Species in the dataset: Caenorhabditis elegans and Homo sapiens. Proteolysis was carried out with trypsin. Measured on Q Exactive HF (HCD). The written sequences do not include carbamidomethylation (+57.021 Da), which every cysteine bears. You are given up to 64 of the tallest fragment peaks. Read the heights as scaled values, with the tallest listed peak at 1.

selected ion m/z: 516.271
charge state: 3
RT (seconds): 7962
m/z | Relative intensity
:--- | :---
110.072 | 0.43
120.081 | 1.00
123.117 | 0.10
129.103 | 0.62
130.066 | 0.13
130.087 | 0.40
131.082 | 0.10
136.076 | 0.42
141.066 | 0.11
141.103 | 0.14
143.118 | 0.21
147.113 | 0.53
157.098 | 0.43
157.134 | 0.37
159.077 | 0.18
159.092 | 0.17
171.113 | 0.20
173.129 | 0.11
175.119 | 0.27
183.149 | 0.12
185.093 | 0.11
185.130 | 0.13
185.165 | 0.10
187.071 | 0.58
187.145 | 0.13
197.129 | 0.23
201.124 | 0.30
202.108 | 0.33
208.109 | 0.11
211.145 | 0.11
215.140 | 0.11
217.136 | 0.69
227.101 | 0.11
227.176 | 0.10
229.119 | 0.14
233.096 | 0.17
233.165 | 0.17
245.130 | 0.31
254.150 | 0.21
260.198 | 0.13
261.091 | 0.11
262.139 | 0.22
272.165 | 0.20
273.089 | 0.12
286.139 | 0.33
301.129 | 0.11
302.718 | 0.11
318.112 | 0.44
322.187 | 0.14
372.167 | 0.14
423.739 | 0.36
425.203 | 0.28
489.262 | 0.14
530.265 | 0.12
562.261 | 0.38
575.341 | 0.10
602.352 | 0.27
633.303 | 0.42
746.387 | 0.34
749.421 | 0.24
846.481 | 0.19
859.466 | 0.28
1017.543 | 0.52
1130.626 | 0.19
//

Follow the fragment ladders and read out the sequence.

The precursor has m/z 516.271 and charge 3+, which gives a neutral mass of 1545.791 Da.

y ions read from the C-terminal end; the starting point is water plus a proton (19.018):
y1 147.113: +128.095 = K
y2 262.139: +115.026 = D
y3 425.203: +163.064 = Y
y4 562.261: +137.058 = H
y5 633.303: +71.042 = A
y6 746.387: +113.084 = L/I
y7 859.466: +113.079 = L/I
y9 1017.543: +158.077 = perhaps A + S, or G + T (order unknown)
y10 1130.626: +113.083 = L/I
Between the last y ion and the whole peptide (MH+): 416.17 = a gap (residues unknown)

b series from the N-terminal end, starting value H+ (1.007):
b(n) 157.098: +156.091 = perhaps R, or G + V (order unknown)
b(n) 286.139: +129.041 = E
b(n) 530.265: +244.126 = perhaps F + P, or L/I + M (order unknown)

From b 286.139, y 1130.626 and the neutral mass: 131.04 = M

Result: [156.091 Da]EML[158.077 Da]LLAHYDK, incomplete where a mass is shown. I and L are not distinguished.

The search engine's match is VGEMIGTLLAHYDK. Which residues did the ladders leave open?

156.091: VG, 156.090 by calculation
158.077: GT, 158.069 by calculation
Calculated mass 1545.786 Da; observed 1545.791 Da.

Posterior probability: 0.99
Annotated peaks:
H immonium: 110.072
a2: 129.103
y1-NH3: 130.087
Y immonium: 136.076
y1: 147.113
b2: 157.098
y2: 262.139
b3: 286.139
internal-GEM: 318.112
internal-LAH: 322.187
internal-AHY: 372.167
y3: 425.203
b5: 530.265
y4: 562.261
y5: 633.303
y6: 746.387
y7: 859.466
y9: 1017.543
y10: 1130.626